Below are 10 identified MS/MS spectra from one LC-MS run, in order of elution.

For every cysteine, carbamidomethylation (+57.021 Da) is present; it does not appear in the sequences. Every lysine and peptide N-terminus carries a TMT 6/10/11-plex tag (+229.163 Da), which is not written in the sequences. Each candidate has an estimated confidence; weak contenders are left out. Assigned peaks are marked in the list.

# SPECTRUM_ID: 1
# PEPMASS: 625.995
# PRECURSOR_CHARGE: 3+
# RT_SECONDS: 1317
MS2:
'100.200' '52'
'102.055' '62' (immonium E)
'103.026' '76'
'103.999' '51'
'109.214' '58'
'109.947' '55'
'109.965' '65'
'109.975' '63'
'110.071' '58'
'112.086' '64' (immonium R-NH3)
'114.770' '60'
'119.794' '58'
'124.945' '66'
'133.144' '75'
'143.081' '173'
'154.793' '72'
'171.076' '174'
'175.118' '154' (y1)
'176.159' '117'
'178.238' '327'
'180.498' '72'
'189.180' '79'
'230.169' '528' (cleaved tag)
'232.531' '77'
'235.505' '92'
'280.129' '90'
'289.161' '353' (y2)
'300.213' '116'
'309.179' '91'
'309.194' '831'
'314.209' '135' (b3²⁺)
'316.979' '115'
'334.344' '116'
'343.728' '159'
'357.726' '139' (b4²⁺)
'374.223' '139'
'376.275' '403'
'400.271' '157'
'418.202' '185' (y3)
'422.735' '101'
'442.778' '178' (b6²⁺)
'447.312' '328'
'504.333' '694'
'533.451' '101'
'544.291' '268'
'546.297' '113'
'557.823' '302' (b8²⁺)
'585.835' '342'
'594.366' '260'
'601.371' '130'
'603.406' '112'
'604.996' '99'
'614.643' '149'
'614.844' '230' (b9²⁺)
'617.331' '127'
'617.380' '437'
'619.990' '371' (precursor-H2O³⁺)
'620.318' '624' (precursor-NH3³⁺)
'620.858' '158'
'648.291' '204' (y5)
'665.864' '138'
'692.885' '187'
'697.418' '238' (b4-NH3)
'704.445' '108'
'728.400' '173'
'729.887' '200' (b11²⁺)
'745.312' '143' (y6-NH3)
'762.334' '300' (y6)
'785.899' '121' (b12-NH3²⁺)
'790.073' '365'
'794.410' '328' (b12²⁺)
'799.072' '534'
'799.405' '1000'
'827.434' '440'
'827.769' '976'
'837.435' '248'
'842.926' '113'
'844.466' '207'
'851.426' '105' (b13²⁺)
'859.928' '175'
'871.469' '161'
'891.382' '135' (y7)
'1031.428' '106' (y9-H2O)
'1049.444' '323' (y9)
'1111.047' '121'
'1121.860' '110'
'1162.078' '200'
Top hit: RLQSIGTENTEENR
Certainty: almost certain
Theoretical neutral mass: 1874.9649 Da
Order taken from the database: R1-Q3, T10-E11

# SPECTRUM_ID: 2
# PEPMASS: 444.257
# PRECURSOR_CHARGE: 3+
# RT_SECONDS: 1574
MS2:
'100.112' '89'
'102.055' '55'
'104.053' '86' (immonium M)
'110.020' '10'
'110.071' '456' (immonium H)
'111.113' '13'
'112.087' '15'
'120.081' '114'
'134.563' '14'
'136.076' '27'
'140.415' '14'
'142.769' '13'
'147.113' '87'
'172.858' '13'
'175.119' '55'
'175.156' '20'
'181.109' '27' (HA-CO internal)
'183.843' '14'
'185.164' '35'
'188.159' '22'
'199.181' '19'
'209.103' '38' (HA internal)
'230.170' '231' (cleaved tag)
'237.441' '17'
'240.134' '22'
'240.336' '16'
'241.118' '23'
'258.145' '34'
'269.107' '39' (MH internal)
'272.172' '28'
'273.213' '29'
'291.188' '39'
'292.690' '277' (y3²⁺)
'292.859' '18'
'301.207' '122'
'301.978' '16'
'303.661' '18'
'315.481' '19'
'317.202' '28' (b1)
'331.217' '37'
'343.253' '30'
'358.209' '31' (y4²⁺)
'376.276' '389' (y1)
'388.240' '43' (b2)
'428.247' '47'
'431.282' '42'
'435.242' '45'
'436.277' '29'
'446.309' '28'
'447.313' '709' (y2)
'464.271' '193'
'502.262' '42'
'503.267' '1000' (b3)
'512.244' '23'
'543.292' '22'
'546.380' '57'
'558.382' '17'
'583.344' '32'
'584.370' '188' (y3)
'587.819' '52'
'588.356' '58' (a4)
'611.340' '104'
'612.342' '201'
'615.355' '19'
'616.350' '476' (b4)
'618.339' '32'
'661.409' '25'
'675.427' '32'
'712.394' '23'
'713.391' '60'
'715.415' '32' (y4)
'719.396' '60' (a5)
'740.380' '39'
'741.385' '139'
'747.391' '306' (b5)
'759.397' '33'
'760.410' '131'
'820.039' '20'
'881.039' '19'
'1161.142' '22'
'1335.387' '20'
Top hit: SADIMHAK
Certainty: almost certain
Theoretical neutral mass: 1329.7481 Da
Order taken from the database: none

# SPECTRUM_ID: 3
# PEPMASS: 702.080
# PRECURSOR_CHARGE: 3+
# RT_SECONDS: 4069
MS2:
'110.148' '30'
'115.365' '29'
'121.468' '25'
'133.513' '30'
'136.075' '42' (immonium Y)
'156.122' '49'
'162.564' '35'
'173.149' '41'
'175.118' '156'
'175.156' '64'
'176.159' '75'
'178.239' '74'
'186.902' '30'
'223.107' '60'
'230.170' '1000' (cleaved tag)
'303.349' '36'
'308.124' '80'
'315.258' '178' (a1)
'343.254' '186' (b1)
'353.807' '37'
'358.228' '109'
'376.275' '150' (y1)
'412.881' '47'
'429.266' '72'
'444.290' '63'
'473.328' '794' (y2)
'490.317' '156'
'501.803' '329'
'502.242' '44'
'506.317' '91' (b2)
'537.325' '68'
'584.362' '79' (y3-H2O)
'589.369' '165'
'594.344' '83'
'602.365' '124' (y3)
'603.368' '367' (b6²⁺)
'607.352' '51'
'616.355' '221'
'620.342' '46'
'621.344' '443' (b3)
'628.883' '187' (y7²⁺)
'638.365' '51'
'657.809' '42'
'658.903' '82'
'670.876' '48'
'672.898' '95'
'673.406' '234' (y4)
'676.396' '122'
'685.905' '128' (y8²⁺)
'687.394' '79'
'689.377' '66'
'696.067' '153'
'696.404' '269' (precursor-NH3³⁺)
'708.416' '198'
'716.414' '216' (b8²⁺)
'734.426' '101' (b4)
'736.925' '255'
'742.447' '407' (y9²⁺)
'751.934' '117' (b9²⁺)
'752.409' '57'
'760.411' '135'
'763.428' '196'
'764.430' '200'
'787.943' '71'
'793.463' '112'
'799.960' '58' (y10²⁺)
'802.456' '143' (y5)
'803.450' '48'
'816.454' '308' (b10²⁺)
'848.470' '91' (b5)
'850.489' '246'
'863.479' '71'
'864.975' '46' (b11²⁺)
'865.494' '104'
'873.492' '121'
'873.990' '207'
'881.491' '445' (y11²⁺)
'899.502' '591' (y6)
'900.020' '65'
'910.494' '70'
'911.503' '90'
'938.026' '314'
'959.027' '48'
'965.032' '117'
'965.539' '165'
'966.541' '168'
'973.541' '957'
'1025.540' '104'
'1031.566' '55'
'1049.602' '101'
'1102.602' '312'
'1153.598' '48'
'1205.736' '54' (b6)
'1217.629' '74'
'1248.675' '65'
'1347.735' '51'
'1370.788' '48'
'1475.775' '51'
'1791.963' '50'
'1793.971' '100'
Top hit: IYDLNKPEAEPK
Certainty: almost certain
Theoretical neutral mass: 2103.2184 Da
Order taken from the database: none

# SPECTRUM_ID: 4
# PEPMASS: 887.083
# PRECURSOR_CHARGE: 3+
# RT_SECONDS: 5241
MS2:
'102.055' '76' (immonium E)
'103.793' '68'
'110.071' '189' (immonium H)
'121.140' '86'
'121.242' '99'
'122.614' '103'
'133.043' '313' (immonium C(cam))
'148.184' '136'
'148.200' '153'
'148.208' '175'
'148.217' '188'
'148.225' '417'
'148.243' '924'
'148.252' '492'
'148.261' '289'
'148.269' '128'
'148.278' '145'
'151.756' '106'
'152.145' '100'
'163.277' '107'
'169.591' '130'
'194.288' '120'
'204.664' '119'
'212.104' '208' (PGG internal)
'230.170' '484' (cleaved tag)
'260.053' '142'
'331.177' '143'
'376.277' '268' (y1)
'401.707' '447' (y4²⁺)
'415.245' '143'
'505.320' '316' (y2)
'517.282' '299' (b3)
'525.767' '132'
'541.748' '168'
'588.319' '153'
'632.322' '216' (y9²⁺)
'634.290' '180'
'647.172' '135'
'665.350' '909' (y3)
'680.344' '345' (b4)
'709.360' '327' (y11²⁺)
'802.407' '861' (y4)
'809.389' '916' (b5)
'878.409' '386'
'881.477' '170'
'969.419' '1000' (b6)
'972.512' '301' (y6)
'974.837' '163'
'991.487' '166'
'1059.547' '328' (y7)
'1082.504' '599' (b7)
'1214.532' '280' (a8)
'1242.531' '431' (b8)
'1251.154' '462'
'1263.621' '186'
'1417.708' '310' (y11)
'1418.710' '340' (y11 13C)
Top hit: EASYECLCPGGFSGLHCEK
Certainty: almost certain
Theoretical neutral mass: 2658.2282 Da
Order taken from the database: E1-S3, P9-G10, G11-F12, G14-L15

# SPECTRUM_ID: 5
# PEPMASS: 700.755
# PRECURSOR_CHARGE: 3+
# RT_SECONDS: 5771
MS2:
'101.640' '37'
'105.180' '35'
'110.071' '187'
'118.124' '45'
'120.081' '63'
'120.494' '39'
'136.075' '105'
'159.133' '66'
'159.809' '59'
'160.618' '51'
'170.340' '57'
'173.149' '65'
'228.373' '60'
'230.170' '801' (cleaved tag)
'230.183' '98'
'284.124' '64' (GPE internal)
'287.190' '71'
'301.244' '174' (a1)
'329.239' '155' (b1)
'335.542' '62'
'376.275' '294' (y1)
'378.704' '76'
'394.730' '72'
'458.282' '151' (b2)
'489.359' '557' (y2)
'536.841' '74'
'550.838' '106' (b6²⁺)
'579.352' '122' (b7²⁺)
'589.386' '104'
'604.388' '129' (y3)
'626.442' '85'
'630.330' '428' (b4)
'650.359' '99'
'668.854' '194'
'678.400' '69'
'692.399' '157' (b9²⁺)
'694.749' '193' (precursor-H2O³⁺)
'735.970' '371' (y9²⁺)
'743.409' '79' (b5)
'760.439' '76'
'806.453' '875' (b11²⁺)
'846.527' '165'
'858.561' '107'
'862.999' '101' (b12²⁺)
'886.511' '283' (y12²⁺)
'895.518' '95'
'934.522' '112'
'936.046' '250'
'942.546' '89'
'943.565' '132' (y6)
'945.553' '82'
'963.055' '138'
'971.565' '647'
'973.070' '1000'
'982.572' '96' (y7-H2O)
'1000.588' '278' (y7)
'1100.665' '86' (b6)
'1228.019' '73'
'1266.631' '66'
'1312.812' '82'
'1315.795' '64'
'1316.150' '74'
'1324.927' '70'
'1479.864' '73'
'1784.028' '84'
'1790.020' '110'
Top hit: VEGDLKGPEIDIK
Certainty: almost certain
Theoretical neutral mass: 2099.2447 Da
Order taken from the database: G3-D4, P8-E9

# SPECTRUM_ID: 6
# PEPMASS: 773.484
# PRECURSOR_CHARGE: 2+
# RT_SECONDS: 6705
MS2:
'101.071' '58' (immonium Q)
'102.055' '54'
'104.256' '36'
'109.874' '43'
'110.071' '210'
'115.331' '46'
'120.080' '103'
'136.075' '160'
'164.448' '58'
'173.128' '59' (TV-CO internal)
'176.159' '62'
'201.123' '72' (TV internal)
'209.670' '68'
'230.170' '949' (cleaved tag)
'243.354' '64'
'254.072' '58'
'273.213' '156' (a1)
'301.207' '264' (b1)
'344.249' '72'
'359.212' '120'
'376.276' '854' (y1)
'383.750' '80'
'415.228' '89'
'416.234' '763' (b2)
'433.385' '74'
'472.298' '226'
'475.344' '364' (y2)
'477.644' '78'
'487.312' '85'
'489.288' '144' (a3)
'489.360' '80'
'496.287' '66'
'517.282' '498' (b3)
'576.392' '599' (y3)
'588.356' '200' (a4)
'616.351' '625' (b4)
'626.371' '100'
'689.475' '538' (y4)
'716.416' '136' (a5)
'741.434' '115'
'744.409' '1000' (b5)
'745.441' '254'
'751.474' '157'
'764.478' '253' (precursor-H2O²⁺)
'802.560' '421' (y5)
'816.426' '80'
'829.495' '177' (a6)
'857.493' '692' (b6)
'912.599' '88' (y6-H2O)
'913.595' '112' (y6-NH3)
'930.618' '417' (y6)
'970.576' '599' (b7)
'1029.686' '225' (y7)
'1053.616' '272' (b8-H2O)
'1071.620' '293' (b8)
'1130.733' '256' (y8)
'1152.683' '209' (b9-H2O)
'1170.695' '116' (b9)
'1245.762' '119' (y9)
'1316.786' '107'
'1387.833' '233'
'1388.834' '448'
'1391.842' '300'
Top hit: ADTVQLLTVK
Certainty: almost certain
Theoretical neutral mass: 1544.9543 Da
Order taken from the database: none

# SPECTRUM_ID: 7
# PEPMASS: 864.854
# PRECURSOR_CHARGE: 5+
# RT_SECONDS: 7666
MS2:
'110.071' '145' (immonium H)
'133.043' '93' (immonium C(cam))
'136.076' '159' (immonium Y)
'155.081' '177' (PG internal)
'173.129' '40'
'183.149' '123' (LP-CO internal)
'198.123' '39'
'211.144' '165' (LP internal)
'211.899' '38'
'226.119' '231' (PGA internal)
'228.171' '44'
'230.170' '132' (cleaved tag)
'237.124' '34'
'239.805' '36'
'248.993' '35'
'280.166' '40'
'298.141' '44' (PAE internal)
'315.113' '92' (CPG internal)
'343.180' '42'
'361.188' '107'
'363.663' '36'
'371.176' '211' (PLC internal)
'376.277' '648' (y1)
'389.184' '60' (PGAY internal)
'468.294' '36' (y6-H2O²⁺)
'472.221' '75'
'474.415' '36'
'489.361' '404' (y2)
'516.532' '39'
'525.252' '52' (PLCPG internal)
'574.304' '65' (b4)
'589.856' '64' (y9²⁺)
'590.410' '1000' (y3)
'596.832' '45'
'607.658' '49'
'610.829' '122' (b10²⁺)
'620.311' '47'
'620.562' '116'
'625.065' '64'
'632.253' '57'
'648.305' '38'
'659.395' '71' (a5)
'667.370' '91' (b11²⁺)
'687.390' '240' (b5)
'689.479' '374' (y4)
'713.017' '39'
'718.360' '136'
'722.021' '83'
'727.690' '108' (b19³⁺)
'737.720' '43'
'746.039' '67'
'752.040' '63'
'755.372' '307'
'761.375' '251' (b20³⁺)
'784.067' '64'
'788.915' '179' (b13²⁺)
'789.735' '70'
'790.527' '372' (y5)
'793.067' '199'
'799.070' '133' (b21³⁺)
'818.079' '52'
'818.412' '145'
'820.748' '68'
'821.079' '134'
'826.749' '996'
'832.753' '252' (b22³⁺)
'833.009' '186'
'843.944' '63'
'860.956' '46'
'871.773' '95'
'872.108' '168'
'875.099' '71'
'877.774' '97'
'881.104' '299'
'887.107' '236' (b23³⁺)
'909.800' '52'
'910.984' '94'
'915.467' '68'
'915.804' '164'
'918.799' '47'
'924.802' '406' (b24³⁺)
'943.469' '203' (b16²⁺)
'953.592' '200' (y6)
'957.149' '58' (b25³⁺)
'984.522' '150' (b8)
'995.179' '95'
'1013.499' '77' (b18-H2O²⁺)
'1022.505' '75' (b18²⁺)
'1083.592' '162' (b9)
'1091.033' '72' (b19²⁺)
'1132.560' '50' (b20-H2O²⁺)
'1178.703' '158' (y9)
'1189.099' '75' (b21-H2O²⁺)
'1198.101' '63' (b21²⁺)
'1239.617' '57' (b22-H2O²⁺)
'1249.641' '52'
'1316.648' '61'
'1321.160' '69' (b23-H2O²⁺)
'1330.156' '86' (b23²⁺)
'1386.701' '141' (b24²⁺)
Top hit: SEAGLPAEVHIQDHGDGTHTITYIPLCPGAYTVTIK
Certainty: almost certain
Theoretical neutral mass: 4319.2302 Da
Order taken from the database: S1-G4, P6-E8, Q12-D13, H14-D16, G17-T18, L26-C27, P28-A30

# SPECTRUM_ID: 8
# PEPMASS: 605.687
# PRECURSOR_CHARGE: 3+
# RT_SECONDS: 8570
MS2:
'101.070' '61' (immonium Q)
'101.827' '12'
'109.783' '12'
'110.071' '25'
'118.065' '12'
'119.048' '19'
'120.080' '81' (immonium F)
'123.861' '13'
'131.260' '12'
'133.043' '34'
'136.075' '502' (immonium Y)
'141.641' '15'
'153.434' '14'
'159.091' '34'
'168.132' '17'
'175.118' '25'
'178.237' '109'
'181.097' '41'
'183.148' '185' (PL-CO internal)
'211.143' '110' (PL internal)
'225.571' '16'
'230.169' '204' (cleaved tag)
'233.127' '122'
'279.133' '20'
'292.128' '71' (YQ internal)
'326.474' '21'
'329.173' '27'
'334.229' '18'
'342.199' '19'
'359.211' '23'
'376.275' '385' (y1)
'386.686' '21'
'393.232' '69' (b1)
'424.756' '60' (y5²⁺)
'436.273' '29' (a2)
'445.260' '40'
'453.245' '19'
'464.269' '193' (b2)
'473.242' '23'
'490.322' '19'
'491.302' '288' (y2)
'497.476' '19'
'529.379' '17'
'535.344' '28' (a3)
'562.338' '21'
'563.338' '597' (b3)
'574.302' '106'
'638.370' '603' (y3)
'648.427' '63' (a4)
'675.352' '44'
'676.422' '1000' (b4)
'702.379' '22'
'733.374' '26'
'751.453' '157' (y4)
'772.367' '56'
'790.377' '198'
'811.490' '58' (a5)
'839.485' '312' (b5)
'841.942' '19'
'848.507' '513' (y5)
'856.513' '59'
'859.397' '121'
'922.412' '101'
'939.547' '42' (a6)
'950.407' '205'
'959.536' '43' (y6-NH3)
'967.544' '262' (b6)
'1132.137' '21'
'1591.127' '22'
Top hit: YAVLYQPLFDK
Certainty: almost certain
Theoretical neutral mass: 1814.0384 Da
Order taken from the database: none

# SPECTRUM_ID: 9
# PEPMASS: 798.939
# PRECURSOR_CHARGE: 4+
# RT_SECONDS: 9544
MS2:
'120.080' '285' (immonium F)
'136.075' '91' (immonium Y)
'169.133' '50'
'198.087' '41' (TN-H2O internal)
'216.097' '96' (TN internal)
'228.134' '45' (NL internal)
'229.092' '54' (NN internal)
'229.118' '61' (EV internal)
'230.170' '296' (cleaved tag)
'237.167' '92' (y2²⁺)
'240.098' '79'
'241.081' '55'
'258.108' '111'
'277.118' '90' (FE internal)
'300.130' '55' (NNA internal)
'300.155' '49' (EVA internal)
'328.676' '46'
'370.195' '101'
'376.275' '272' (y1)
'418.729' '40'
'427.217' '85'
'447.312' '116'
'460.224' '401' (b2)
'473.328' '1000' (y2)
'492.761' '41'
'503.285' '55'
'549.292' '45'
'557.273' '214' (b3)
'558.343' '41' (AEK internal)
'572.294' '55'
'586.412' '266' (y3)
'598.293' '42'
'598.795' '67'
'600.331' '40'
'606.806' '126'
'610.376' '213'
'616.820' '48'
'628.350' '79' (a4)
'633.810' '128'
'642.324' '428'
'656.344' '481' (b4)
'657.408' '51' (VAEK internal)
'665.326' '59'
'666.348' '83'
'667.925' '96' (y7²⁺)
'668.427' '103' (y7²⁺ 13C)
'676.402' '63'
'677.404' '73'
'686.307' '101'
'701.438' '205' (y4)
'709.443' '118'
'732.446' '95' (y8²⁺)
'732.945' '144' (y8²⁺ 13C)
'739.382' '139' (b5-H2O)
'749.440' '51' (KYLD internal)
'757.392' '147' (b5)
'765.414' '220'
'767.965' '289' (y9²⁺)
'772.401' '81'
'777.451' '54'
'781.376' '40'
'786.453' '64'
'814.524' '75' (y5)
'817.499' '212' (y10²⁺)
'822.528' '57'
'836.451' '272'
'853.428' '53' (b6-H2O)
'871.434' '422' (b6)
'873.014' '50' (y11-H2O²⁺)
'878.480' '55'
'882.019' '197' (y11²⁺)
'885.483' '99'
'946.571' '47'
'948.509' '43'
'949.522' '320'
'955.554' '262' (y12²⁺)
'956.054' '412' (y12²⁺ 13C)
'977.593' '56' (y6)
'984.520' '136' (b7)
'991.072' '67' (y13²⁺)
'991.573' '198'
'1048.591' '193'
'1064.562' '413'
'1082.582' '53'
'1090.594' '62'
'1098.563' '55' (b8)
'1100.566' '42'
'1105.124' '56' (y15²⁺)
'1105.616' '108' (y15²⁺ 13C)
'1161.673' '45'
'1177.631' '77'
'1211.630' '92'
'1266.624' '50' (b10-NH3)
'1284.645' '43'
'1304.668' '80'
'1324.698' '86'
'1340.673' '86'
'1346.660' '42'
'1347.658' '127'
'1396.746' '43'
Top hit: DDPVTNLNNAFEVAEKYLDIPK
Certainty: almost certain
Theoretical neutral mass: 3191.7323 Da
Order taken from the database: D1-D2
Probably mixed in: FWITNGPDADILLVYAK, charge 3, m/z 798.79; its peaks: y2 (447.31), y3 (610.38), b3 (676.40), y4 (709.44), b4 (777.45), y5 (822.53), b6 (948.51), b10 (1346.66)

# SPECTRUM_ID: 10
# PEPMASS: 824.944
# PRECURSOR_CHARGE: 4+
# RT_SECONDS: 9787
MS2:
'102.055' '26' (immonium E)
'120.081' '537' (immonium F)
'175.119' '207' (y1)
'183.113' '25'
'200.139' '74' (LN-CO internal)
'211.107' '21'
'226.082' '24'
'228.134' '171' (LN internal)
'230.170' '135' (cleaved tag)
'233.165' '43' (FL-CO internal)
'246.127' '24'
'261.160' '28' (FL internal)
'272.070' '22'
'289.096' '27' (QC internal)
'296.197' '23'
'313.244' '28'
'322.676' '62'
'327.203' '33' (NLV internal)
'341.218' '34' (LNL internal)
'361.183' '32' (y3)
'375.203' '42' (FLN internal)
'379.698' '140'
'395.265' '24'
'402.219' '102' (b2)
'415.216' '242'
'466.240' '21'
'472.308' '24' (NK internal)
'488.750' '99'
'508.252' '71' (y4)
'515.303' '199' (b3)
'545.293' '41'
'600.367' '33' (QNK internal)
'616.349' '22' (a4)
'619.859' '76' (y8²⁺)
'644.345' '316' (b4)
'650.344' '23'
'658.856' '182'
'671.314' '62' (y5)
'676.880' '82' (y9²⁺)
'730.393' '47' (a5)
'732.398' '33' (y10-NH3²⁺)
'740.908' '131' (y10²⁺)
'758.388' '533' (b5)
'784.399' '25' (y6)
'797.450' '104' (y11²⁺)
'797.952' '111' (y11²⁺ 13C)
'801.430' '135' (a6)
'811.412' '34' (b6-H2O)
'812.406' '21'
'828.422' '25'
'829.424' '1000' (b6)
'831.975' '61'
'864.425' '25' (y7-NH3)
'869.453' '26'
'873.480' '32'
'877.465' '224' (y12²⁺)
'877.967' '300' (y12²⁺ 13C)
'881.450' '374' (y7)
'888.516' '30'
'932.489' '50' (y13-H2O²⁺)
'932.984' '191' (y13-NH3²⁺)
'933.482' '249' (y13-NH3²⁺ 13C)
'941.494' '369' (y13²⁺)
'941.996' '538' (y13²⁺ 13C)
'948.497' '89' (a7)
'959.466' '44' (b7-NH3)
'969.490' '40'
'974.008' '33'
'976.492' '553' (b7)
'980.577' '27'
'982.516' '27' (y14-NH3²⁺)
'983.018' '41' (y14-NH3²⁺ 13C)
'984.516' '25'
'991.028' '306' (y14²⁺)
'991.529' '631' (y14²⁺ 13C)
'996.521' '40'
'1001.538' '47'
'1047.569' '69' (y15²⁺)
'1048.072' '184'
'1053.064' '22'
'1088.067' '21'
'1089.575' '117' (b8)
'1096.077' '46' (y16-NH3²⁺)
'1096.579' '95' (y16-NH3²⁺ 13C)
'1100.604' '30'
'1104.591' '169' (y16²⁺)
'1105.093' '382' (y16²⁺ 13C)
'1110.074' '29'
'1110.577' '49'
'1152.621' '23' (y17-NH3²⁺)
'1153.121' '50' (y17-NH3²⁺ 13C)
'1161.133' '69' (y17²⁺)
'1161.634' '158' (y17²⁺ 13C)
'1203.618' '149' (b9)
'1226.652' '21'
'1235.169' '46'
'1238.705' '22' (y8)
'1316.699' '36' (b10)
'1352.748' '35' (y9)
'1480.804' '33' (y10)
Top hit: GDLENAFLNLVQCIQNKPLYFADR
Certainty: almost certain
Theoretical neutral mass: 3295.7429 Da
Order taken from the database: G1-D2, A22-D23

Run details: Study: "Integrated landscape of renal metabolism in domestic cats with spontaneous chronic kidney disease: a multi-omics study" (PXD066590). Sample: Felis catus. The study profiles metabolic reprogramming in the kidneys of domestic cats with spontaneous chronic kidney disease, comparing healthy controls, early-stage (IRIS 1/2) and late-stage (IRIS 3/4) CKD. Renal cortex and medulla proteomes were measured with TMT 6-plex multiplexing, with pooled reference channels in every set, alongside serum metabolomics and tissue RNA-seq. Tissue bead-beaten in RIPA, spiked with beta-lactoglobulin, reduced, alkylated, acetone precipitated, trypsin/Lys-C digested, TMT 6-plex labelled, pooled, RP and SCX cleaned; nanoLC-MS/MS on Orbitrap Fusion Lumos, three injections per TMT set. Recorded for this sample: material: kidney medulla. The proteins underwent trypsin digestion. Note that the instrument was Orbitrap Fusion Lumos.